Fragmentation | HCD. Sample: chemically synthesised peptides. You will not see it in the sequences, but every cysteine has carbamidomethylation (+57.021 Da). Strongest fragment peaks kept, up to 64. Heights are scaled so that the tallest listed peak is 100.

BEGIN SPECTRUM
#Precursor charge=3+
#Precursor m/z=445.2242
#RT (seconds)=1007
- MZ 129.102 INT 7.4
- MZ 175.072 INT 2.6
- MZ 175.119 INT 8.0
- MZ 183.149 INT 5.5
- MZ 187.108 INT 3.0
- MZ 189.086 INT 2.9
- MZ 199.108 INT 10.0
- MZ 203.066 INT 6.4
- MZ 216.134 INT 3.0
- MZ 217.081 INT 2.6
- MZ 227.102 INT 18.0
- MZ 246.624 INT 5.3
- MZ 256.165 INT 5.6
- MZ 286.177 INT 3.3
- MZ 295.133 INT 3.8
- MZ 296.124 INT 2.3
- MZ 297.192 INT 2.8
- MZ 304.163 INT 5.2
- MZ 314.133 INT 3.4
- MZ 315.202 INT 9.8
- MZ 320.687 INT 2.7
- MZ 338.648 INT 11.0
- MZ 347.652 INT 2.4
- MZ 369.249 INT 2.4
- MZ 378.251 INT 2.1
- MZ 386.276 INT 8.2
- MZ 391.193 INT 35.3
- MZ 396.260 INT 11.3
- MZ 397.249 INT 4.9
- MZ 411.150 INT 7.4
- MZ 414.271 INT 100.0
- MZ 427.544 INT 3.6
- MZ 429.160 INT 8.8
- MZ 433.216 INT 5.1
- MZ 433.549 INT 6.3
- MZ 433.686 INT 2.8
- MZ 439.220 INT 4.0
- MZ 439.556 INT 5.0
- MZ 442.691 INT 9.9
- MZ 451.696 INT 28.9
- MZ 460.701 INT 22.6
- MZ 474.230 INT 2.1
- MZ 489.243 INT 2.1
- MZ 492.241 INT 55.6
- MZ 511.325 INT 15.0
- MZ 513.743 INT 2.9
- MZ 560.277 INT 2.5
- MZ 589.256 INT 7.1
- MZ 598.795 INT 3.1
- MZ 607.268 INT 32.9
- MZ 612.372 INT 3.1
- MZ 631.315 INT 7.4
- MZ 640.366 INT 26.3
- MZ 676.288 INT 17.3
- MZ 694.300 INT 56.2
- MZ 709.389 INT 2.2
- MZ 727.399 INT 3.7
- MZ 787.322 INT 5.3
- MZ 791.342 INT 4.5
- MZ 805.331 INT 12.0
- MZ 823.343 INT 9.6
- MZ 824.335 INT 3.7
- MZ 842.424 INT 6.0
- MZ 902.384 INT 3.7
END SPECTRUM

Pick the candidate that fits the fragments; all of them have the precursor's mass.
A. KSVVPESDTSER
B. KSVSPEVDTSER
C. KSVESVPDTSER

Option A: KSVVPESDTSER.

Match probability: 0.99
Fragment annotation:
mz,ion
175.119,y1
304.163,y2
391.193,y3
492.241,y4
246.624,y4^2+
607.268,y5
694.300,y6
347.652,y6^2+
823.343,y7
460.701,y8^2+
216.134,b2
315.202,b3
414.271,b4
511.325,b5
256.165,b5^2+
640.366,b6
320.687,b6^2+
727.399,b7
842.424,b8
474.230,y4-18
589.256,y5-18
295.133,y5-18^2+
676.288,y6-18
338.648,y6-18^2+
805.331,y7-18
902.384,y8-18
451.696,y8-18^2+
199.108,b2-17
297.192,b3-18
396.260,b4-18
709.389,b7-18
386.276,a4
612.372,a6
439.220,precursor-18^3+
175.072,SD-28 internal
187.108,SV internal
189.086,TS internal
203.066,SD internal
217.081,ES internal
227.102,PE internal
286.177,SVV internal
296.124,PES-18 internal
314.133,PES internal
429.160,PESD internal
439.556,precursor-18^3+ M+1